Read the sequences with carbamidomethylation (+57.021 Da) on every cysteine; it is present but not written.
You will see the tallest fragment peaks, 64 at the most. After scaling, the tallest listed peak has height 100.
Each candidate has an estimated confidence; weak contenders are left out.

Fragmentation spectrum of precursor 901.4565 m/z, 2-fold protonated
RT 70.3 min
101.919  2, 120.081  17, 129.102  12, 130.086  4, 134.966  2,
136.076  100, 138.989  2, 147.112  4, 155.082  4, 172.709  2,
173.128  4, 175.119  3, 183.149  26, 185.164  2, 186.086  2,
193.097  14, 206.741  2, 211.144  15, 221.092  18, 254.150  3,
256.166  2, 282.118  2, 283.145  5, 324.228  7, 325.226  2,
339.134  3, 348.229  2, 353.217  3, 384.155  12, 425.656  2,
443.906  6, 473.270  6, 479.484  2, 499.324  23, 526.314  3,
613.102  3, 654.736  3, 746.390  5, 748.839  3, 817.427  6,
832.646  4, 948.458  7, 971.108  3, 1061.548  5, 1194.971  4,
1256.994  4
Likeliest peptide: GYYFPIIMACSPGVVK, firm, 99%
Modified residues: only the fixed ones; Molecular formula: C85H128N18O21S2; Calculated monoisotopic mass: 1800.8943 Da; Mass error: +2.3 ppm; Intensity explained: 78%; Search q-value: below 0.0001; From protein: LysM domain protein (FUT82_15720, A0A0B7H2T3); Order taken from the database: G1-Y2, F4-I6, C10-S11, P12-V15
Fragment assignments: 147.112 y1 +K | 499.324 y5 | 746.390 y7 +CS | 817.427 y8 +A | 948.458 y9 +M | 1061.548 y10 +I | 221.092 b2 +GY | 384.155 b3 +Y | 129.102 y1-H2O | 130.086 y1-NH3 | 193.097 a2 | 155.082 int PG | 183.149 int PI-CO | 211.144 int PI | 254.150 int PGV | 256.166 int GVV | 324.228 int PII | 353.217 int PGVV | 120.081 F immonium | 136.076 Y immonium

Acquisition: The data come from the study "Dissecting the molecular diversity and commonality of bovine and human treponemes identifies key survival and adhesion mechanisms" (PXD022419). Experimental condition: material: cell pellet. Cleaved with trypsin. Mass spectrometer used: Q Exactive.